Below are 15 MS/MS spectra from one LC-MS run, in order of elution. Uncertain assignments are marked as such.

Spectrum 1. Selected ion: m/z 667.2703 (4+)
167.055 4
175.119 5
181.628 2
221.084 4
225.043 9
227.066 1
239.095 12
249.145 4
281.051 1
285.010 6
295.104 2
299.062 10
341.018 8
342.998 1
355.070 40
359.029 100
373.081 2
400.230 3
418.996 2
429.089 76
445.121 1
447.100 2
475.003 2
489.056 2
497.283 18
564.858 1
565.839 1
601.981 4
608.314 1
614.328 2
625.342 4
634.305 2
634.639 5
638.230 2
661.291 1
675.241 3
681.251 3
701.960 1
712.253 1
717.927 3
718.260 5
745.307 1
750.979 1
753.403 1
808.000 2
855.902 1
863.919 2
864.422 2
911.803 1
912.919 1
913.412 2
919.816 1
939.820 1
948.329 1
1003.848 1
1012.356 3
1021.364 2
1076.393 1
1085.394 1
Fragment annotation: y1 +R 175.119; y3 +PQ 400.230; y4 +P 497.283; y4^2 249.145; y5 +Q 625.342; y6 +Q 753.403; y19^3 750.979; y21^3 +GN 808.000; b18^2 1021.364; b19^2 +Q 1085.394; y5-NH3 608.314; y13-NH3^2 745.307; b2-H2O 227.066; b16-H2O^2 919.816; b17-H2O^2 948.329; b18-H2O^2 1012.356; b19-H2O^2 1076.393
Hits: {"EDGNEEDKENQGDETQGQQPPQR + a potassium ion in place of a proton (+37.956 Da) (site open)": 0.40}

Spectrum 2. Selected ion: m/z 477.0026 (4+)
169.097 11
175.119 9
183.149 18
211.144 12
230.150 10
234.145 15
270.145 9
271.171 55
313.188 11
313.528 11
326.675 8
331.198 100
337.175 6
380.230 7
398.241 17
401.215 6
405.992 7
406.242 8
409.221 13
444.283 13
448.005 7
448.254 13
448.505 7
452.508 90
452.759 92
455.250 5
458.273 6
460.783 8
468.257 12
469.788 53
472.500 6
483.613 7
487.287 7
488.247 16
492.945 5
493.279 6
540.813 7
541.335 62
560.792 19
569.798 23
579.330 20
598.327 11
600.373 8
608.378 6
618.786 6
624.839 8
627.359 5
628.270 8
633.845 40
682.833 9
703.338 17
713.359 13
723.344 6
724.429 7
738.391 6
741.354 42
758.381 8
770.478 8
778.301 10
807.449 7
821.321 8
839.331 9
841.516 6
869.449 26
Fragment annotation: y2 +SK 234.145; y3 +P 331.198; y4 +L 444.283; y5 +P 541.335; y5^2 271.171; y7 +TK 770.478; y8 +A 841.516; y9^2 +P 469.788; y9^3 313.528; b7 839.331; b11^2 618.786; b12^2 +K 682.833; y3-H2O 313.188; y9-H2O^2 460.783; y14-H2O^2 807.449; b6-H3PO4 628.270; b7-H3PO4 741.354; b7-H2O 821.321; b8-H3PO4 869.449; b11-H3PO4^2 569.798; b12-H3PO4^2 633.845; parent-H3PO4^4 452.508; parent-H2O^4 472.500; int. PA 169.097; int. PL-CO 183.149; int. PL 211.144; int. TK 230.150; int. PAT 270.145; int. KPAT 398.241; int. PATKPL 608.378; parent-H3PO4^4 M+1 452.759
Hits: {"ADSRES(+79.97)LKPATKPLPSK": 0.50, "ADS(+79.97)RESLKPATKPLPSK": 0.40}
The peaks do not settle the modification site.

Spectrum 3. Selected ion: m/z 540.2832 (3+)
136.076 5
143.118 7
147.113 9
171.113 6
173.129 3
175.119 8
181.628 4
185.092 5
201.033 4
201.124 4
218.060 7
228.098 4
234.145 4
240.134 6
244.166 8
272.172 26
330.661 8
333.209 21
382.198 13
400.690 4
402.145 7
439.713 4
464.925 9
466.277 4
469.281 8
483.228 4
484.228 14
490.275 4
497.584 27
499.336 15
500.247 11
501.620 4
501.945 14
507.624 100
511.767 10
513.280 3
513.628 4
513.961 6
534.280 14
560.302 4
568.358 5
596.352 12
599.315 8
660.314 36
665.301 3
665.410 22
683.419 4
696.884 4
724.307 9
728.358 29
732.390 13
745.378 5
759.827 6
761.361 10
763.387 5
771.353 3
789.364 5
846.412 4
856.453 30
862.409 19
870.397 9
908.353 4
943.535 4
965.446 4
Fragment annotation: y1 +K 147.113; y4 +PVR 499.336; y6 +PS(+79.97) 763.387; y6^2 382.198; y9^2 +VEK 560.302; b4 500.247; b5 +V 599.315; b6 +E 728.358; b7 +K 856.453; y5-H3PO4 568.358; y6-H3PO4 665.410; y6-H2O 745.378; y6-H3PO4^2 333.209; b9-H3PO4^2 511.767; parent-H3PO4^3 507.624; parent-H2O^3 534.280
Hits: {"DRLDVEKPS(+79.97)PVRK": 0.99}

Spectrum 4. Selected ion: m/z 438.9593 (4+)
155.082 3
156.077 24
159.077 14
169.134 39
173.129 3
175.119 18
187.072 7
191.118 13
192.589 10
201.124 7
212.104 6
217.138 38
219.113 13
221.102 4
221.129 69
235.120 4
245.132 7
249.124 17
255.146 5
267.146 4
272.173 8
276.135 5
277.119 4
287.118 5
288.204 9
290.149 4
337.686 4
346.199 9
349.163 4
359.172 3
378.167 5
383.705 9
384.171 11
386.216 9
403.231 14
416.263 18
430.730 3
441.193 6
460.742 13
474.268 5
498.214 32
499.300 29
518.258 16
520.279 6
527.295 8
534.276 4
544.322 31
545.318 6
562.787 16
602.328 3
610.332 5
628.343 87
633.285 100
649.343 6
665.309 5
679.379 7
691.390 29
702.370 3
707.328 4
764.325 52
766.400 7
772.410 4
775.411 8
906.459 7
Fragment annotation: y1 +H 156.077; y2 +M 287.118; y3 +P 384.171; y3^2 192.589; y4 +G 441.193; y4^2 221.102; y5 +G 498.214; b2 +FA 219.113; b3 +A 290.149; b7 766.400; b7^2 383.705; b9^2 +PG 460.742; b10^2 +F 534.276; b11^2 +G 562.787; a2 191.118
Hits: {"FAAKPHNPGFGMGGPMH": 0.99}

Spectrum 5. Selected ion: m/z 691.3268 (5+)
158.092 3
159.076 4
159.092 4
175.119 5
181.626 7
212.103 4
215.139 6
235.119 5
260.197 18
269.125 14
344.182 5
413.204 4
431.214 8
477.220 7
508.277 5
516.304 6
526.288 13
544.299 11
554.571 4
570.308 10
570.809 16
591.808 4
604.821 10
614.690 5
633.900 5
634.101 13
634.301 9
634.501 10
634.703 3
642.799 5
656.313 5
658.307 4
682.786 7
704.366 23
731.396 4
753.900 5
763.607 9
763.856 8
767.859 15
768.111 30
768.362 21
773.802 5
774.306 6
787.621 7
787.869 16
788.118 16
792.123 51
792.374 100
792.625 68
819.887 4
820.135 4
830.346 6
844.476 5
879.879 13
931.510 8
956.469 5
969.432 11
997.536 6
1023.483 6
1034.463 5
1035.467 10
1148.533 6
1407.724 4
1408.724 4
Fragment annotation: y2 +LK 260.197; y6 731.396; y7 +L 844.476; y8 +S 931.510; y10^2 +NH 591.808; y12 +PQ 1407.724; y12^2 704.366; y13^2 +V 753.900; y27^3 1023.483; y28^5 +P 633.900; b2 +GT 159.076; b3-H2O 269.125; y28^5 M+1 634.101; y28^5 M+2 634.301; y28^5 M+3 634.501; y12 M+1 1408.724
Hits: {"GTQPPGEGNTTNHDEC(+57.02)HLVPQNHSLLENDLK as its M+1 isotope": 0.90}

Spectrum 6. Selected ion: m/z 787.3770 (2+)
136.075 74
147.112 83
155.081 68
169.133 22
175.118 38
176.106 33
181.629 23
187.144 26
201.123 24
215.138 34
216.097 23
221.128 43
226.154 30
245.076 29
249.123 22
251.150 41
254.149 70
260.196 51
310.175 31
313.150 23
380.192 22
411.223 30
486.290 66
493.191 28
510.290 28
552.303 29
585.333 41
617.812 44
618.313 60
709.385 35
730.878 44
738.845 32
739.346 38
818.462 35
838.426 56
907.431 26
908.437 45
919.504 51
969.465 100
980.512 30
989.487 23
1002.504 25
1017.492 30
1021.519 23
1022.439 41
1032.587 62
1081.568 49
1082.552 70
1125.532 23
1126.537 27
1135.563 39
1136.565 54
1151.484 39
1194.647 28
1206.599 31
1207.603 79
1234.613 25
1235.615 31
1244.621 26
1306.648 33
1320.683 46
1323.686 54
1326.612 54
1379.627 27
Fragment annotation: y1 +K 147.112; y2 +L 260.196; y4 +EY 552.303; y11 1379.627; y12^2 +P 738.845; b9 1022.439; b10 +E 1151.484; imm Y 136.075; y12^2 M+1 739.346
Hits: {"PPDTGLYYDEYLK": 0.75}

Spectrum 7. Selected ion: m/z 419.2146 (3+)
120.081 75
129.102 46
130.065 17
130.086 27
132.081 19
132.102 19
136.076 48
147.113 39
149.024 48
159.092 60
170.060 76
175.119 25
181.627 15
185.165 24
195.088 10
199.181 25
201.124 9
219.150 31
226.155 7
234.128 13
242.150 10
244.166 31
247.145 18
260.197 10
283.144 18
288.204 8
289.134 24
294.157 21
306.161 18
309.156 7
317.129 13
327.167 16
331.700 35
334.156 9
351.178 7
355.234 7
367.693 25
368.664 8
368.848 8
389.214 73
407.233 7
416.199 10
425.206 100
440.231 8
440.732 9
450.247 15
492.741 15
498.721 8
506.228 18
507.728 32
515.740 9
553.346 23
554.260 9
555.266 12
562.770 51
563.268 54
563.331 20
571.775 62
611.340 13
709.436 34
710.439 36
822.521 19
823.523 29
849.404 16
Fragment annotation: y1 +K 147.113; y2 +P 244.166; y3 +Y 407.233; y9^2 571.775; b3 +IIQ 355.234; b7 849.404; y1-H2O 129.102; y1-NH3 130.086; y2-H2O 226.155; y8-H2O^2 506.228; y9-H2O^2 562.770; a2 199.181; imm Y 136.076; y9-H2O^2 M+1 563.268
Hits: {"IIQLLDDYPK and a calcium ion in place of two protons (+37.947 Da), position not fixed by the fragments": 0.90}

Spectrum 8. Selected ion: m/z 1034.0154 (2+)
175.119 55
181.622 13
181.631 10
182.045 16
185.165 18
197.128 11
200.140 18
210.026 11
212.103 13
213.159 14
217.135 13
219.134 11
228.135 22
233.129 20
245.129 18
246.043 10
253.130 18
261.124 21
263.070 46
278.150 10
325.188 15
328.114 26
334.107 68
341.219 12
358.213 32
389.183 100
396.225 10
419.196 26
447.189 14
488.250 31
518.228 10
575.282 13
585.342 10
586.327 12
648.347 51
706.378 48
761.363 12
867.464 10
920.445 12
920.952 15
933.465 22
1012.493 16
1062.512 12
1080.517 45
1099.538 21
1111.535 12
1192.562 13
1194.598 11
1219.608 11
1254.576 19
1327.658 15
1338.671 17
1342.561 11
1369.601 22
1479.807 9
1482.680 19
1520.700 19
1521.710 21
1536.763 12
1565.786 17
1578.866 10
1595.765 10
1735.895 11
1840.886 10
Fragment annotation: y2 +PH 253.130; y6 648.347; y11 1254.576; y12 +D 1369.601; y13 +I 1482.680; y14 +L 1595.765; y16^2 +PF 920.445; b2 +NL 228.135; b3 +P 325.188; b5 +FL 585.342; a2 200.140; y16^2 M+1 920.952
Hits: {"NLPFLIDGYEEQPGLQPH": 0.90}

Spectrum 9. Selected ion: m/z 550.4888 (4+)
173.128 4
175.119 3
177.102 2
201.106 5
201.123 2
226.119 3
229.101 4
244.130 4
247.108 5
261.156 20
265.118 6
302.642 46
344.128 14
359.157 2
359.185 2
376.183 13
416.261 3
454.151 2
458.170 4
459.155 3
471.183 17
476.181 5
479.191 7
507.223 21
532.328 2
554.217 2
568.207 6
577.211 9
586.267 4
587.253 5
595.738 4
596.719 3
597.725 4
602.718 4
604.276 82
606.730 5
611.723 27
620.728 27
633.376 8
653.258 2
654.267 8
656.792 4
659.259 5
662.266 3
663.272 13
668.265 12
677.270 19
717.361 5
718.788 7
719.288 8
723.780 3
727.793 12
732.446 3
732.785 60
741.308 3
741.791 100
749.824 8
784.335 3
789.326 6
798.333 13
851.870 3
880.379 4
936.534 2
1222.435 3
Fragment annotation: y2 +NK 261.156; y3 +D 376.183; y4 +M 507.223; y5 +P 604.276; y5^2 302.642; y6 +L 717.361; y6^2 359.185; y11^2 656.792; y13^2 +GE 749.824; y15^2 +GF 851.870; y16^2 +G 880.379; y2-NH3 244.130; y3-NH3 359.157; y5-H2O 586.267; y5-NH3 587.253; y13-NH3^2 741.308; b4-H2O 479.191; b11-H2O 1222.435; a2 265.118; int. PMD 344.128; int. PMDN 458.170
Hits: {"EYFGGFGEVESIELPMDNK with a calcium ion in place of two protons (+37.947 Da) (unlocalised)": 0.90}

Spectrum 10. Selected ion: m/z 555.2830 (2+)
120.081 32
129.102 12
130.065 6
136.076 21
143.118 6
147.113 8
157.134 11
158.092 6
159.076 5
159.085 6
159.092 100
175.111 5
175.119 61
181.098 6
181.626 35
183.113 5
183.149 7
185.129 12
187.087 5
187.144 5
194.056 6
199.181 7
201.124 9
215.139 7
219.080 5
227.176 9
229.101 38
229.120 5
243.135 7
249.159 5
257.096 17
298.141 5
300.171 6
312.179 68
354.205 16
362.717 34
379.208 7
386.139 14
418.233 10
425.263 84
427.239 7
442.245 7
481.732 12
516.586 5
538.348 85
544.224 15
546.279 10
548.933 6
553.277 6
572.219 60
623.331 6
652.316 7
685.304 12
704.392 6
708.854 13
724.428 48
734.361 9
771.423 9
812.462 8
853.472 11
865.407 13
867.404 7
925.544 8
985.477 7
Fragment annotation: y1 +R 175.119; y2 +H 312.179; y3 +I 425.263; y4 +L 538.348; y5 +W 724.428; y5^2 362.717; y6 +E 853.472; y6^2 427.239; b2 +C(+39.99)L 257.096; b3 +E 386.139; b4 +W 572.219; b5 +L 685.304; y1-NH3 158.092; y5-NH3^2 354.205; y6-H2O^2 418.233; a2 229.101; a4 544.224; parent-H2O^2 546.279; int. LI-CO 199.181; int. LE-CO 215.139; int. LI 227.176; int. LE 243.135; int. WL 300.171; imm W 159.092
Hits: {"C(+39.99)LEWLIHR": 0.75}

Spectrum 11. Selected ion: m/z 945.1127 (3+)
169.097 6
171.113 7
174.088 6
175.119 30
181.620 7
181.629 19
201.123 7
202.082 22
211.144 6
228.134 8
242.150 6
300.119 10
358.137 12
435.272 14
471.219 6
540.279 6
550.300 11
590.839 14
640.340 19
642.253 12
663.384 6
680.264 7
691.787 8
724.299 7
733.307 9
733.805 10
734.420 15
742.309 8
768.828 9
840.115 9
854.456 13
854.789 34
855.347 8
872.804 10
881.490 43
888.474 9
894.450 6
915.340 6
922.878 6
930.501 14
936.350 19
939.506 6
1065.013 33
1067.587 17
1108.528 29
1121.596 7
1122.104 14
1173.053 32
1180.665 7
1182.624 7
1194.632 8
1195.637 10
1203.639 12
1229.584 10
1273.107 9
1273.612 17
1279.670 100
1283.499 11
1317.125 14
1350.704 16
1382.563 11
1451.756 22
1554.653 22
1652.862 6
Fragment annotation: y1 +R 175.119; y3 +FL 435.272; y4 +D 550.300; y5 +L 663.384; y6 +A 734.420; y7 +F 881.490; y9 +SV 1067.587; y10 +D 1182.624; y11 +P 1279.670; y11^2 640.340; y12 +A 1350.704; y13 +T 1451.756; y19^2 1065.013; y20^2 +S 1108.528; y21^2 +E 1173.053; y22^2 +L 1229.584; y23^2 +S 1273.107; b2 +NS 202.082; b12 1283.499; b13 +V 1382.563; b15 +TA 1554.653; b4-H2O 358.137; b5-H2O 471.219; b9-NH3 936.350; a2 174.088; int. AP 169.097; int. SL 201.123; int. QV 228.134; int. PDS 300.119; y23^2 M+1 1273.612
Hits: {"NSSSLESPEDSQVTAPDSVFALDFLR and a sodium ion in place of a proton (+21.982 Da), position not fixed by the fragments": 0.90}

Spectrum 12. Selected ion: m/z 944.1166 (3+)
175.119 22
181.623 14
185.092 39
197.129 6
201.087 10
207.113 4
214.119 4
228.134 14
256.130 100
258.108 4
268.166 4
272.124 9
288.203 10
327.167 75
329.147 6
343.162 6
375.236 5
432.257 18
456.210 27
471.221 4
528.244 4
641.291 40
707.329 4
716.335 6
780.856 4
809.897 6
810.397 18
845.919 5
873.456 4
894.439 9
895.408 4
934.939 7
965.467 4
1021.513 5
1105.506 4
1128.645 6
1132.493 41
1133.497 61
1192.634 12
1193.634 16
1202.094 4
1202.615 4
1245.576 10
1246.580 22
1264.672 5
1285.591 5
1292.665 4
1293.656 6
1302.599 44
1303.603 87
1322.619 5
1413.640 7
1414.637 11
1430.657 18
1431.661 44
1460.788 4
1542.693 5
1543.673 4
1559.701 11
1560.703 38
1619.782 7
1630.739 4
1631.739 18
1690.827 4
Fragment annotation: y1 +R 175.119; y2 +L 288.203; y12 1431.661; y12^2 716.335; y13 +E 1560.703; y13^2 780.856; y14 +A 1631.739; b3 +TPQ 327.167; y12-H2O 1413.640; y12-NH3 1414.637; y12-H2O^2 707.329; y13-H2O 1542.693; y13-NH3 1543.673; int. AEA 272.124; int. QAE 329.147
Hits: {"TPQQAEMLGLQAEAPEEKSEEEDLR as its M+2 isotope": 0.70, "TPQQ(+0.98)AEMLGLQAEAPEEKSEEEDLR as its M+1 isotope": 0.15}
The 1 Da shift has two readings: isotope or deamidation.

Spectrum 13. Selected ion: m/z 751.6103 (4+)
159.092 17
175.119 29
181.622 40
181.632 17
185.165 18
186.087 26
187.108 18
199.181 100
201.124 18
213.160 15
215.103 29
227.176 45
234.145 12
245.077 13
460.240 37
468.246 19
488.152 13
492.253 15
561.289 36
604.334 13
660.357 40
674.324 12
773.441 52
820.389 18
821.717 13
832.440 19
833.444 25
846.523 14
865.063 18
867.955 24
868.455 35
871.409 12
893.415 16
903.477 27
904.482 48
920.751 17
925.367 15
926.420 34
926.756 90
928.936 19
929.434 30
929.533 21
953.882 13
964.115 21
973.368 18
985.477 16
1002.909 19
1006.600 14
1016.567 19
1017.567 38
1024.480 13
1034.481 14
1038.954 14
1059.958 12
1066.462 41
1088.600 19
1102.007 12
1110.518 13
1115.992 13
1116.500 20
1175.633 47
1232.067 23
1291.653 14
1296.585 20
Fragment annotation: y4 460.240; y5 +T 561.289; y6 +V 660.357; y7 +I 773.441; y9 +GV 929.533; y16^2 893.415; y17^2 +A 928.936; y18^2 +L 985.477; y20^2 +SY 1110.518; y23^2 +GDA 1232.067; y24^2 +E 1296.585; b2 +IL 227.176; b9 871.409; b10 +Y 1034.481; y20-NH3^2 1102.007; a2 199.181; imm W 159.092; y17^2 M+1 929.434
Hits: {"ILGQEGDASYLASEISTWDGVIVTPSEK + a calcium ion in place of two protons (+37.947 Da) (site open)": 0.40}

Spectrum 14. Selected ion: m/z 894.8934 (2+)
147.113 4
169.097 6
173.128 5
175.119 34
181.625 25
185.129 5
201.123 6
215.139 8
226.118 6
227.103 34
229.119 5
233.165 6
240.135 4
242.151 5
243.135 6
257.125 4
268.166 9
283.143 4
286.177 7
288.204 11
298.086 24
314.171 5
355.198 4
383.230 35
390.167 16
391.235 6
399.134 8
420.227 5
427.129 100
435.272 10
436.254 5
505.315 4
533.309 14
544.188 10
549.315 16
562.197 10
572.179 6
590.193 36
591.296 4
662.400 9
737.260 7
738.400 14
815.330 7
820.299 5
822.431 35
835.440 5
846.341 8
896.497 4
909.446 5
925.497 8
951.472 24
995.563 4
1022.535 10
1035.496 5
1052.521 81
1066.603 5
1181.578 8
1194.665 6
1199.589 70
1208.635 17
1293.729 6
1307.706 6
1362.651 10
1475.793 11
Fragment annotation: y1 +R 175.119; y2 +I 288.204; y3 +F 435.272; y4 +N 549.315; y5 +L 662.400; y6 +C(+57.02) 822.431; y7 +E 951.472; y8 +T 1052.521; y9 +F 1199.589; y10 +Y 1362.651; b3 +C(+39.99)GP 298.086; b4 +E 427.129; b5 +Y 590.193; b6 +F 737.260; y8-NH3 1035.496; y9-H2O 1181.578; y9-H2O^2 591.296; b5-H2O 572.179; b7-H2O 820.299; a4 399.134; a5 562.197; int. PE 227.103; int. PEY 390.167
Hits: {"C(+39.99)GPEYFTEC(+57.02)LNFIR": 0.70}

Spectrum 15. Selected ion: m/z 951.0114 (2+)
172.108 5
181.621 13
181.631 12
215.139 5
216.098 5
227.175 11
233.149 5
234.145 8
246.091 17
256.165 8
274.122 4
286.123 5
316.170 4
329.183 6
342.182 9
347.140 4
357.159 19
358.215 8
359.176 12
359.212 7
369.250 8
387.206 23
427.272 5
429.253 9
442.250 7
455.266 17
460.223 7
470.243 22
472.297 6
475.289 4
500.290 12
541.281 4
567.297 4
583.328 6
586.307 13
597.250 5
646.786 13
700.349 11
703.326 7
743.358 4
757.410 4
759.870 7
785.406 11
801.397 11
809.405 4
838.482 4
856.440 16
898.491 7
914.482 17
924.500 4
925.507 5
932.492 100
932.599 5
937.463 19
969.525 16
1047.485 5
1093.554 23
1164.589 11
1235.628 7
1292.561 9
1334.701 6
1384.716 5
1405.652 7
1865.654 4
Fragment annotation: y2 +TL 233.149; y8 932.492; b2 +IL 227.175; b3 +M 358.215; b4 +A 429.253; b5 +A 500.290; b8 +PGM 785.406; b9 +A 856.440; b10 +I 969.525; y2-H2O 215.139; y3-H2O 329.183; y4-H2O 460.223; y8-H2O 914.482; a5 472.297; a8 757.410; int. MAA 274.122; int. PGM 286.123; int. LMA 316.170; int. PPF 342.182; int. MNT 347.140; int. APGM 357.159; int. IMN 359.176; int. LMAA 387.206; int. IPPF 455.266; int. PGMAI 470.243; int. PGMAIP 567.297; int. PPFIM 586.307; int. PPFIMN 700.349
Hits: {"ILMAAPGMAIPPFIMNTL": 0.90}

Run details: The sample originates from Cricetulus griseus. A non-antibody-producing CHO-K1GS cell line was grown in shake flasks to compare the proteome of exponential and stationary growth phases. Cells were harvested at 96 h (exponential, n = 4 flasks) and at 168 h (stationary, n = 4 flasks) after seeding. Cells treated briefly with cycloheximide, pelleted, RIPA lysis with sonication, semi-automated SP3 tryptic digestion; nano-LC C18 (50 cm PepMap) 140 min gradient, Orbitrap Eclipse positive-mode DDA with HCD, Orbitrap MS2. Conditions of this sample: strain: CHO-K1GS (non-antibody producing); material: cell pellet; medium: CD FortiCHO with 4 mM L-glutamine; treatment: cycloheximide before harvest; dose: 100 µg/ml for 5 min; time: 96 h (exponential phase). Digestion: trypsin. Tandem mass spectra were obtained on Orbitrap Eclipse by means of HCD fragmentation.